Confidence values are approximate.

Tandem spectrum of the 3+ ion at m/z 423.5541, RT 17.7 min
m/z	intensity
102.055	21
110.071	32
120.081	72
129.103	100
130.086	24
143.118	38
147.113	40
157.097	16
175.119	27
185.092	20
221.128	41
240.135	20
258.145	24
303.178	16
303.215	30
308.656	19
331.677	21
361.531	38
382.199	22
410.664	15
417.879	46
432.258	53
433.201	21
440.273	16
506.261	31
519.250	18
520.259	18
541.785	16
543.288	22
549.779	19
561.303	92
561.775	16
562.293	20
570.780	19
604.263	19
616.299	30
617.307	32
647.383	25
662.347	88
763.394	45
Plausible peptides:
1. KETFTTEERK | 99%
Mods: none
Molecular formula: C54H89N15O20
Calculated mass: 1267.6408 Da
Intensity explained: 61%
Source protein: 2-oxoadipate dehydrogenase complex component E1 (Dhtkd1, A2ATU0)
Protein's organism: Mus musculus
Measured neutral mass: 1267.640 Da
Fragment matches: 102.055 is E immonium | 120.081 is F immonium | 129.103 is y1-H2O | 130.086 is y1-NH3 | 147.113 is y1 | 240.135 is b2-H2O | 258.145 is b2 | 303.215 is y2 | 331.677 is y5++ | 382.199 is y6++ | 417.879 is precursor-NH3+++ | 432.258 is y3 | 506.261 is b4 | 543.288 is y4-H2O | 561.303 is y4 | 561.775 is b9++ | 570.780 is y9++ | 662.347 is y5 | 763.394 is y6

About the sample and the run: Sample species: Mus musculus. Conditions of this sample: strain: NRAS-mutated mouse melanoma cells; material: cultured melanoma cells; medium: HAM F-12 with 10% fetal bovine serum; extract: anti-ARAF immunoprecipitation, on-bead tryptic digest. The proteins underwent trypsin digestion. Recorded with HCD fragmentation (instrument: Q Exactive HF-X).